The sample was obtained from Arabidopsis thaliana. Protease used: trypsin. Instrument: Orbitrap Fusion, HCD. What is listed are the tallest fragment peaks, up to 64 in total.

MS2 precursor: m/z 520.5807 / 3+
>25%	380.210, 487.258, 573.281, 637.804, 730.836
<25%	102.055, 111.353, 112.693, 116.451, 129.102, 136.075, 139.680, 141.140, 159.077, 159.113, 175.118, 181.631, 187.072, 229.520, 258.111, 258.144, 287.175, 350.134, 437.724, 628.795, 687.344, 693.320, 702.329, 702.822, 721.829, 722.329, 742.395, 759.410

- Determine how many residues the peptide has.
  14 amino acid residues.

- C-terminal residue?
  That is arginine (R).

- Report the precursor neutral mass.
  With 1.00728 as the proton mass, (m/z − 1.00728) × 3 = 1558.720 Da.

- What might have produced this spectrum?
  VGEEGDVDGEEIRR (prob. 99%)

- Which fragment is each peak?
  y1 = 175.118; y4(2+) = 287.175; y6 = 759.410; y6(2+) = 380.210; y7(2+) = 437.724; y8(2+) = 487.258; y10(2+) = 573.281; y11(2+) = 637.804; y12(2+) = 702.329; y13(2+) = 730.836; b13(2+) = 693.320; y6-NH3 = 742.395; y11-H2O(2+) = 628.795; y13-H2O(2+) = 721.829; y13-NH3(2+) = 722.329; a2 = 129.102; a3 = 258.144; internal GE-CO = 159.077; internal GE = 187.072; imm(E) = 102.055

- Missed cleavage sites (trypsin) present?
  Missed after R13; count 1.

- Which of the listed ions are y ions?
  y1, y4, y6, y7, y8, y10, y11, y12 and y13.

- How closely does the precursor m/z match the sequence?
  Taking 520.5814 as the calculated m/z, the error equals -1.3 ppm.